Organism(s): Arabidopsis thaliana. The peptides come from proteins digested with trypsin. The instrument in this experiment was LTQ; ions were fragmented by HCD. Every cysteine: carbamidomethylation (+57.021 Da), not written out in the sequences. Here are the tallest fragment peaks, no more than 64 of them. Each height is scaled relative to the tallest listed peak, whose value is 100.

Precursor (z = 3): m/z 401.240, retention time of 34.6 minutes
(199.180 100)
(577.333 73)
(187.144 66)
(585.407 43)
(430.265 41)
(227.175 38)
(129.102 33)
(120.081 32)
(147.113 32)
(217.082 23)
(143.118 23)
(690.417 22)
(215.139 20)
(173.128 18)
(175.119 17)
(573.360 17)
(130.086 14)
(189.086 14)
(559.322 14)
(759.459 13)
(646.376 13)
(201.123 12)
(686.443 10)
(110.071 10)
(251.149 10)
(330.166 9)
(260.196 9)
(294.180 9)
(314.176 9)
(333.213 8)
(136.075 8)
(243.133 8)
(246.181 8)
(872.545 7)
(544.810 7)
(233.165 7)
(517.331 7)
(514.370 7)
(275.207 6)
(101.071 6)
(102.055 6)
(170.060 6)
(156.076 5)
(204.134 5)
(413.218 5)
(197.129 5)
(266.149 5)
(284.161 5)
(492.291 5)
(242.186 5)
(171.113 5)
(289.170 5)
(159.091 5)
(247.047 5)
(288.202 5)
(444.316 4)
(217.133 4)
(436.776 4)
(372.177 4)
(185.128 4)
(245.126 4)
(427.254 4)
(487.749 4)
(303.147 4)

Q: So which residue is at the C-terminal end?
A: That is lysine (K).

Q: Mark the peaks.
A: 147.11 (y1) | 275.21 (y2) | 517.33 (y4) | 646.38 (y5) | 759.46 (y6) | 872.55 (y7) | 436.78 (y7(2+)) | 544.81 (y9(2+)) | 201.12 (b2) | 330.17 (b3) | 129.10 (y1-H2O) | 130.09 (y1-NH3) | 492.29 (y8-H2O(2+)) | 173.13 (a2) | 102.06 (E immonium)

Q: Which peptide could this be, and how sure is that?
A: LSELLEELKK
How sure: high

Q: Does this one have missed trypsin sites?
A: Uncut after K9; total 1.